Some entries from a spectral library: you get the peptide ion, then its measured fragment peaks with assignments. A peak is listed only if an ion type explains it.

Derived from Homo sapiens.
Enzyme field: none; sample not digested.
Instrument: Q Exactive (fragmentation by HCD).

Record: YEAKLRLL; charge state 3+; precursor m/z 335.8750
<peaks>
84.045   32 (imm. E-H2O)
84.081   95 (imm. K-NH3)
86.097   371 (imm. L/I)
102.055   42 (imm. E)
132.102   61 (y1)
136.076   999 (imm. Y)
200.139   30 (int AK)
265.118   92 (a2)
293.114   32 (b2)
313.223   48 (y5-NH3 2+)
321.737   70 (y5 2+)
357.256   135 (y6 2+)
401.287   124 (y3)
412.771   594 (y7-H2O 2+)
421.776   114 (y7 2+)
514.372   304 (y4)
642.466   76 (y5)
</peaks>
Assignment confidence: 99%

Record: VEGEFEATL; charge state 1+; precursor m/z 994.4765
<peaks>
72.082   449 (imm. V)
86.097   999 (imm. L/I)
120.081   654 (imm. F)
215.140   192 (y2-H2O)
229.119   341 (b2)
233.150   244 (y2)
286.142   185 (b3)
298.104   180 (int EGE-H2O)
316.114   348 (int EGE)
334.139   342 (int GEF)
348.155   588 (int FEA)
387.190   190 (a4)
415.183   308 (b4)
463.182   515 (int EGEF)
580.303   258 (y5)
673.286   188 (b6-H2O)
691.301   604 (b6)
734.343   215 (a7)
762.330   560 (b7)
845.370   556 (b8-H2O)
976.466   530 (p-H2O)
</peaks>
Assignment confidence: 99%

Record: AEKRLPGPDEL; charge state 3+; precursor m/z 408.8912
<peaks>
86.097   999 (imm. L/I)
102.055   161 (imm. E)
132.102   477 (y1)
155.081   47 (int PG)
173.093   100 (a2)
201.087   75 (b2)
213.087   31 (int PD)
367.161   68 (int PGPD)
376.725   70 (b7 2+)
482.764   465 (b9 2+)
485.285   43 (b4)
538.284   131 (b10-H2O 2+)
547.286   316 (b10 2+)
570.374   31 (a5)
598.364   40 (b5)
752.439   50 (b7)
</peaks>
Assignment confidence: 99%

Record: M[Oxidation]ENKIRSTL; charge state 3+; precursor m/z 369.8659
<peaks>
84.045   117 (imm. E-H2O)
84.081   54 (imm. K-NH3)
86.097   999 (imm. L/I)
132.102   343 (y1)
348.533   741 (p-CH4SO 3+)
364.192   50 (p-NH3 3+)
394.709   25 (b6 2+)
416.260   67 (y7 2+)
438.223   30 (b7 2+)
458.274   21 (y4-H2O)
471.773   123 (y8-H2O 2+)
476.283   155 (y4)
479.744   48 (b8-H2O 2+)
480.776   37 (y8 2+)
488.747   61 (b8 2+)
589.367   98 (y5)
</peaks>
Assignment confidence: 99%